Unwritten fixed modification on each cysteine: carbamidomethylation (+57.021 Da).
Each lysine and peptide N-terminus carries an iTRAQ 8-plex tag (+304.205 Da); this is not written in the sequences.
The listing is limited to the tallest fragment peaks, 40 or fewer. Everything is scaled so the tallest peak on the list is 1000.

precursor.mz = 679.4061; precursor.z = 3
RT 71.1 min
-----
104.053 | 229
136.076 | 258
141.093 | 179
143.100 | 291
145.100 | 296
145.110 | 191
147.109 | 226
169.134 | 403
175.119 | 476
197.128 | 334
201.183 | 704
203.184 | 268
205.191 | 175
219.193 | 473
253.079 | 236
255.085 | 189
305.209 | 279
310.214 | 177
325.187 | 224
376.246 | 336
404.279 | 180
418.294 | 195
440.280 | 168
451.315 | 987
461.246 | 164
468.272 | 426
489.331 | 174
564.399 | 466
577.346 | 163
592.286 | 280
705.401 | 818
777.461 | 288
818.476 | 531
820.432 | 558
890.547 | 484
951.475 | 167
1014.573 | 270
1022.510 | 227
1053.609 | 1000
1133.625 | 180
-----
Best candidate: AVTEILNNAELLK (prob. 0.70)
Precursor neutral mass: 2035.196 Da
Peak assignments: 305.209 (tag ion) | 376.246 (b1) | 451.315 (y1) | 564.399 (y2) | 705.401 (b4) | 818.476 (b5)

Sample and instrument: The sample originates from Homo sapiens. Sample details: material: uterosacral ligament connective tissue. Digestion protease: trypsin. Run on Q Exactive.